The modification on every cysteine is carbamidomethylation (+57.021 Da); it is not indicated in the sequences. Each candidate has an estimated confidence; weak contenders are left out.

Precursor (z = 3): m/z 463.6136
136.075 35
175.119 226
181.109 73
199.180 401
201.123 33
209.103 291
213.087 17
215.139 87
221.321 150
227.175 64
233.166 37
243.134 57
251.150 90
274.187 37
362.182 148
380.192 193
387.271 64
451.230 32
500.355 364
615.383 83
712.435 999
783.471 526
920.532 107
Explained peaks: 175.119 y1 | 181.109 int HA-CO | 199.180 a2 | 209.103 int HA | 213.087 int PD | 215.139 int LE-CO | 227.175 b2 | 243.134 int LE | 251.150 int LH | 274.187 y2 | 362.182 int ELH-H2O | 380.192 int ELH | 387.271 y3 | 451.230 int ELHA | 500.355 y4 | 615.383 y5 | 712.435 y6 | 783.471 y7 | 920.532 y8
Possible identities:
- LLELHAPDIIVR [99%]
Mods: none
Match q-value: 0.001
Measured neutral mass: 1387.819 Da
Residues whose order the peaks leave open: E3-L4

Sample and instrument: Protein cleavage by trypsin. Which instrument? Q Exactive.